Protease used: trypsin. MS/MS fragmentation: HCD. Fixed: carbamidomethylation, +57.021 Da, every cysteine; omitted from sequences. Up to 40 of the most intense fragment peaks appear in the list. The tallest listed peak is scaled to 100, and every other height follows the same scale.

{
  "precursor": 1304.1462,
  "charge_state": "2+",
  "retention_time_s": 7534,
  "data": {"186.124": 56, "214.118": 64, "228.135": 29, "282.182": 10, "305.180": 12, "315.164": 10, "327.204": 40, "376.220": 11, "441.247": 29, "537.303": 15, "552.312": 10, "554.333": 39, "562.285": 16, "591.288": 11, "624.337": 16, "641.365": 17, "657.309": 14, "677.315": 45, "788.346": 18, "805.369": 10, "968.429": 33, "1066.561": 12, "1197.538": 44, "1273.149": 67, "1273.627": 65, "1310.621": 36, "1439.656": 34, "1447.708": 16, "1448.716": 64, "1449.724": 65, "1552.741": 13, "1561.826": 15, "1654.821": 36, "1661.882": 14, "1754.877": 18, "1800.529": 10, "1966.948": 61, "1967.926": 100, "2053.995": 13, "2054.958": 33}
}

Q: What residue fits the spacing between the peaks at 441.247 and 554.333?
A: The gap equals 113.086 and corresponds to leucine or isoleucine (L/I), which has a residue mass of 113.084.

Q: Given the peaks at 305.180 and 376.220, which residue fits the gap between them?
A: The observed gap, 71.040, agrees with the residue mass of alanine (A), 71.037.

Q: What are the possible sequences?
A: NVLNLSPDTTIEITQYQN[Deamidated]DAATGK
Reliability: 99%

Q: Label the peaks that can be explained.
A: 305.18 y3 +TGK, 376.22 y4 +A, 562.29 y6 +DA, 677.32 y7 +N[Deamidated], 805.37 y8 +Q, 968.43 y9 +Y, 1197.54 y11 +TQ, 1310.62 y12 +I, 1439.66 y13 +E, 1552.74 y14 +I, 1754.88 y16 +TT, 1966.95 y18 +PD, 2054.00 y19 +S, 214.12 b2 +NV, 327.20 b3 +L, 441.25 b4 +N, 554.33 b5 +L, 641.37 b6 +S, 788.35 y8-NH3, 537.30 b5-NH3, 624.34 b6-NH3, 186.12 a2, 228.14 int LN, 657.31 int PDTTIE